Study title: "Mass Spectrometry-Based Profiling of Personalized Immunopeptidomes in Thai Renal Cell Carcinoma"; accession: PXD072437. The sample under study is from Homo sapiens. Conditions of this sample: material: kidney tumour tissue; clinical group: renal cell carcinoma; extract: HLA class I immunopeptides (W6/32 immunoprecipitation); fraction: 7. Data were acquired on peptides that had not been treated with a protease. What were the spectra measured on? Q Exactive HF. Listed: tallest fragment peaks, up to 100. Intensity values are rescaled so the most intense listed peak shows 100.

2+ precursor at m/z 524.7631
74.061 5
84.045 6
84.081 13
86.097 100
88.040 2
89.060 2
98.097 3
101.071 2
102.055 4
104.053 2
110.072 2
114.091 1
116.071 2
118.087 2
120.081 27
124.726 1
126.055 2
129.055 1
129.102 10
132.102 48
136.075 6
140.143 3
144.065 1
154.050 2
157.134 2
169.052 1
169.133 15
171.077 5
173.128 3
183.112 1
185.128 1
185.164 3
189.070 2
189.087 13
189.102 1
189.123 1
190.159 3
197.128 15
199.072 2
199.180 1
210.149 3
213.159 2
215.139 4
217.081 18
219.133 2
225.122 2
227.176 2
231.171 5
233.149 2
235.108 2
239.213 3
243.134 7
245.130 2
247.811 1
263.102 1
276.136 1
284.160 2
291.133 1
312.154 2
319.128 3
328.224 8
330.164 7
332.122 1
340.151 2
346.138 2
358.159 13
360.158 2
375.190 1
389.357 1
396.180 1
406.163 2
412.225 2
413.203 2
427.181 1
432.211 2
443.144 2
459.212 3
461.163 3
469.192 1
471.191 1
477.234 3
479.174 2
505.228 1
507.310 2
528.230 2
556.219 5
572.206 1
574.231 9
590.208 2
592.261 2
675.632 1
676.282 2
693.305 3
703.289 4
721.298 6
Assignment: SELEDFPVL
Reliability: firm, 99%
Other contenders: n/a
Modifications: none
Formula: C48H73N9O17
Precursor error: -0.8 ppm
Backbone bonds with an ion: 7 of 8
From protein: Exonuclease 3'-5' domain-containing protein 2 (EXD2, Q9NVH0)
Neutral mass: 1047.512 Da
Stretches of unproven order: S1-E2
Matched peaks:
- 132.102: y1
- 231.171: y2
- 328.224: y3
- 217.081: b2
- 330.164: b3
- 459.212: b4
- 574.231: b5
- 721.298: b6
- 114.091: y1-H2O
- 213.159: y2-H2O
- 199.072: b2-H2O
- 312.154: b3-H2O
- 556.219: b5-H2O
- 703.289: b6-H2O
- 189.087: a2
- 693.305: a6
- 169.133: internal PV-CO
- 197.128: internal PV
- 215.139: internal EL-CO
- 225.122: internal EL-H2O
- 235.108: internal DF-CO
- 243.134: internal EL
- 245.130: internal FP
- 263.102: internal DF
- 340.151: internal LED-H2O
- 358.159: internal LED
- 505.228: internal LEDF
- 84.045: immonium E-H2O
- 86.097: immonium L/I
- 88.040: immonium D
- 102.055: immonium E
- 120.081: immonium F